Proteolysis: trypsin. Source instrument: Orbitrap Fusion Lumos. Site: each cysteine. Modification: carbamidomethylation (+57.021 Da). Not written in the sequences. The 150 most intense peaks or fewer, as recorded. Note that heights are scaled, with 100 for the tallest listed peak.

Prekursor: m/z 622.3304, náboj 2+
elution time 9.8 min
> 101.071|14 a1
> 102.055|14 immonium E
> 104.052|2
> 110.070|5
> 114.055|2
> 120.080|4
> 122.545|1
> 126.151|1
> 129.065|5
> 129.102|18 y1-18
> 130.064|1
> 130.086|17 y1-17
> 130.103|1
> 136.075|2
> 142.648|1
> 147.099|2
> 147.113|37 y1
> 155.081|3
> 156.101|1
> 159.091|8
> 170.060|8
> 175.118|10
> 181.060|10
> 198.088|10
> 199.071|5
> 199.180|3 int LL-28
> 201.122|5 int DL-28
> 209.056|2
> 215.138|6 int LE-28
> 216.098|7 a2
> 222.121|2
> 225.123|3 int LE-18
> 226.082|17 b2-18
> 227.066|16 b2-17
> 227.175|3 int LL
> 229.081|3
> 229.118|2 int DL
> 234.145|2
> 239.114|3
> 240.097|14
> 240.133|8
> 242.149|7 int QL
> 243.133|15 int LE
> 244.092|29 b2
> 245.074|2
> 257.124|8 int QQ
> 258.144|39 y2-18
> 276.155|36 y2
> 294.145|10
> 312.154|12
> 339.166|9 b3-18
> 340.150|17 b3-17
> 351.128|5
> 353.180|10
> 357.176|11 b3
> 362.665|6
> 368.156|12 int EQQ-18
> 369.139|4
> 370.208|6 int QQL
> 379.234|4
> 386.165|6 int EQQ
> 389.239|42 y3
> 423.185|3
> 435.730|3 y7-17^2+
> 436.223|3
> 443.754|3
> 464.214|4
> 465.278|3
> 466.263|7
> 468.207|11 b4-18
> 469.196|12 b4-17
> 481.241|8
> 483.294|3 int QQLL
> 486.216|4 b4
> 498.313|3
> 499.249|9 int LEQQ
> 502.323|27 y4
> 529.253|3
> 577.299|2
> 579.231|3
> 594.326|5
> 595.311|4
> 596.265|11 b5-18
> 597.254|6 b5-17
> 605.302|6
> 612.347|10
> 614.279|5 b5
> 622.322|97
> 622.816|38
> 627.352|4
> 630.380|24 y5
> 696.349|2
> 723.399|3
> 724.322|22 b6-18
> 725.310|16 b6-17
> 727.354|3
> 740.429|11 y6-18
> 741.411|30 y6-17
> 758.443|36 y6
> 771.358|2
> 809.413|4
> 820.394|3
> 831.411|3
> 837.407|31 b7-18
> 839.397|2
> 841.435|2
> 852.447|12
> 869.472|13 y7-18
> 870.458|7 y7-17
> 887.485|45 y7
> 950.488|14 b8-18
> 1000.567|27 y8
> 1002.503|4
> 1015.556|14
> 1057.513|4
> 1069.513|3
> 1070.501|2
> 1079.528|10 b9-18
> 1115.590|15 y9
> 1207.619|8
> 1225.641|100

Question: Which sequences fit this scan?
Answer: QDLEQQLLEK
Match confidence: high
Other contenders: nothing close